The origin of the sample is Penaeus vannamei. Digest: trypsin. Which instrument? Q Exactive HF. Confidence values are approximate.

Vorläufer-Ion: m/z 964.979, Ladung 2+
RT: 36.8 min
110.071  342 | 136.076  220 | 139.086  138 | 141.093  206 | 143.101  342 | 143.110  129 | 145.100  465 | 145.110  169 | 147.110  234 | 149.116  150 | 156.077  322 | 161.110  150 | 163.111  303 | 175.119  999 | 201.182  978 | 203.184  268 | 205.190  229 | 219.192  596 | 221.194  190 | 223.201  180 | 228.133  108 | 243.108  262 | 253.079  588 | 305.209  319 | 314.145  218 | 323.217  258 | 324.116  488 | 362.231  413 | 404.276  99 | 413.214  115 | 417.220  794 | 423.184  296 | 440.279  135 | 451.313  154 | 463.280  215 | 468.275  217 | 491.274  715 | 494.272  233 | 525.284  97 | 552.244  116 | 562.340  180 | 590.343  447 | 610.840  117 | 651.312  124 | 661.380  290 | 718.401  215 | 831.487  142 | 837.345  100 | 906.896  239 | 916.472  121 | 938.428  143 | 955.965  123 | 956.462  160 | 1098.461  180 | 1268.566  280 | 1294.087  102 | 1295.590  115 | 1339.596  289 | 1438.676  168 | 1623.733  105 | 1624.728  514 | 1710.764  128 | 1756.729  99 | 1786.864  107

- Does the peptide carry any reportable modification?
  Yes. Modification entry: an iTRAQ 8-plex tag on the N-terminus and carbamidomethylation on C7.

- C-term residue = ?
  Arginine (R).

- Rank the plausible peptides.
  1) (+304.21)-GEVAGLC(+57.02)GTFTDNQR, 0.99

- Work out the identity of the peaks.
  175.119,y1
417.220,y3
938.428,y8
1098.461,y9
1268.566,y11
1339.596,y12
1438.676,y13
362.231,b1
491.274,b2
590.343,b3
661.380,b4
718.401,b5
831.487,b6
463.280,a2
955.965,precursor-H2O++
956.462,precursor-NH3++
228.133,VAG internal
305.209,intact tag

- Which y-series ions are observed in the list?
  y1, y3, y8, y9, y11, y12 and y13.

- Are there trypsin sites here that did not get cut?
  None were missed.